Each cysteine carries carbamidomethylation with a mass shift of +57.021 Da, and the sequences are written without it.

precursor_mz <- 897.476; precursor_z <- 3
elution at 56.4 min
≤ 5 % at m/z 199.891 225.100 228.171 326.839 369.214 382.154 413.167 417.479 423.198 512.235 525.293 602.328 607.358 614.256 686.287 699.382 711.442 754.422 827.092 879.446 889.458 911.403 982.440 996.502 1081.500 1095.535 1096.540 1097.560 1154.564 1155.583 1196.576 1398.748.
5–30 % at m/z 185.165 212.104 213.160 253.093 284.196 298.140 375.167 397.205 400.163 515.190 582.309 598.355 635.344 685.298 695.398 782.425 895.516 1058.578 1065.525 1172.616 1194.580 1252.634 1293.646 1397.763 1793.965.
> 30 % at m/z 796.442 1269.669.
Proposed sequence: VIAVDHFDPAEVKPNYATLGHNIR(me)
Confidence: likely
Neutral mass: 2689.406 Da
Explained peaks:
m/z 895.516: y8
m/z 1058.578: y9
m/z 1172.616: y10
m/z 1269.669: y11
m/z 1397.763: y12
m/z 699.382: y12^2
m/z 1793.965: y16
m/z 1154.564: y20^2
m/z 213.160: b2
m/z 284.196: b3
m/z 635.344: b6
m/z 782.425: b7
m/z 1065.525: b10
m/z 1194.580: b11
m/z 1293.646: b12
m/z 1155.583: y10-NH3
m/z 1252.634: y11-NH3
m/z 879.446: b8-H2O
m/z 889.458: b16-H2O^2
m/z 185.165: a2
m/z 607.358: a6
m/z 754.422: a7
m/z 212.104: internal PN
m/z 225.100: internal DH-CO
m/z 228.171: internal VK
m/z 253.093: internal DH
m/z 298.140: internal PAE
m/z 375.167: internal PNY
m/z 397.205: internal PAEV
m/z 400.163: internal DHF
m/z 413.167: internal DPAE
m/z 423.198: internal AVDH
m/z 515.190: internal DHFD

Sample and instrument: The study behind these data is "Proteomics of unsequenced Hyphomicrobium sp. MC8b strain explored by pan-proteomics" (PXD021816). The sample derives from Hyphomicrobium sp. MC8b. The sample: strain: MC8b; material: cells; medium: mineral minimal medium; time: exponential phase; genome: PRJEB40967. Protease for the digest: trypsin. What were the spectra measured on? Q Exactive HF.